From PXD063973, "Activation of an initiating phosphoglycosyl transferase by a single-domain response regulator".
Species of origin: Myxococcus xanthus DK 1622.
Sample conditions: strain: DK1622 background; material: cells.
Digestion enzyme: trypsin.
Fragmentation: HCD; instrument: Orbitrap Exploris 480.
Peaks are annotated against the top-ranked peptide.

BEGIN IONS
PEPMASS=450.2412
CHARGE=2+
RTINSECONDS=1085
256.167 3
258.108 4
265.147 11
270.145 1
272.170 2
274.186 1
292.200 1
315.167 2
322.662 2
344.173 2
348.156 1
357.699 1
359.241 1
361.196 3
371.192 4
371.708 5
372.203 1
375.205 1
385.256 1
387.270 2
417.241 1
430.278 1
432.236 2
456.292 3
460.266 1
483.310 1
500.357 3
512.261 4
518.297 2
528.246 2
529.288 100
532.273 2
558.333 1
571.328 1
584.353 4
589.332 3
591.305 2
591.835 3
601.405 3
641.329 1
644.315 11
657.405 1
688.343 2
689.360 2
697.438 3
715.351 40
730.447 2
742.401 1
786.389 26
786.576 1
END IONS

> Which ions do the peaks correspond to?
- b3+, 256.167
- internal AAD, 258.108
- y4++, 265.147
- y5++, 322.662
- y2-NH3+, 344.173
- y2+, 361.196
- b4+, 371.192
- y3+, 432.236
- y4-NH3+, 512.261
- y4+, 529.288
- y5+, 644.315
- y6+, 715.351
- y7+, 786.389

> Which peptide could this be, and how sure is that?
LAADPAWR (99%)